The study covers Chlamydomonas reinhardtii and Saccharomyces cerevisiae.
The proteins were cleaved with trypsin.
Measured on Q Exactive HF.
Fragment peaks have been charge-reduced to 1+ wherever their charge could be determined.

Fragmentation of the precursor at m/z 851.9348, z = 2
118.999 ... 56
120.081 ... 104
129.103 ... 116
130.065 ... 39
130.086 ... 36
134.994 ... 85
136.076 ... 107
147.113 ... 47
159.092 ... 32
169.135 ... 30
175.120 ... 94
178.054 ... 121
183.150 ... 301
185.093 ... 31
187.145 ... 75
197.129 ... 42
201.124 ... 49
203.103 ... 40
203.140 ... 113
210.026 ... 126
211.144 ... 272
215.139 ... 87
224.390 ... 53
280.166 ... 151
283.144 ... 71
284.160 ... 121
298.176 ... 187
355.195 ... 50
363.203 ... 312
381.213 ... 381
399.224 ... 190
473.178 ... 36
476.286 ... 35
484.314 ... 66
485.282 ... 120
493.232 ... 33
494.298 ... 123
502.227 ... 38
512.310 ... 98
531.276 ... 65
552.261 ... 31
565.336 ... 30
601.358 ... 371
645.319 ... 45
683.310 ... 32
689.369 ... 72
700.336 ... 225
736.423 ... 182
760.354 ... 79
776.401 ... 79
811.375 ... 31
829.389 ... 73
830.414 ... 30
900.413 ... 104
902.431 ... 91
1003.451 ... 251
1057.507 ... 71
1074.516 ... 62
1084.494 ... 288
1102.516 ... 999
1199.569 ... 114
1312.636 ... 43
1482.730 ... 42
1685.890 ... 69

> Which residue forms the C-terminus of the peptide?
Residue: alanine (A).

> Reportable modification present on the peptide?
The answer is no.

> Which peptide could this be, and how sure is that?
{"TTAEKNDGWVPISTIA": "99%"}

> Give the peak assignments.
b10 1102.52 | y6 601.36 | b10-H2O 1084.49 | b9 1003.45 | b13(2+) 700.34 | int(PIST) 399.22 | int(PIS) 298.18 | int(PIS-H2O) 280.17 | b11 1199.57 | y2 203.14 | int(PISTI) 512.31 | b7 760.35 | b5 531.28 | a10 1074.52 | b6 645.32 | b12 1312.64 | b14-H2O 1482.73 | b2 203.10 | b9(2+) 502.23 | int(NDGW) 473.18 | b9-H2O(2+) 493.23 | imm. W 159.09 | b2-H2O 185.09

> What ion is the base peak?
You are looking at b10 at m/z 1102.516, which corresponds to the first 10 residues (TTAEKNDGWV), charge 1+.

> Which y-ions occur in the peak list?
y2 and y6.

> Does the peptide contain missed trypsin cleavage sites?
The sequence shows 1: after K5.

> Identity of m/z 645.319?
m/z 645.319, ion b6, the first 6 residues (TTAEKN), charge 1+.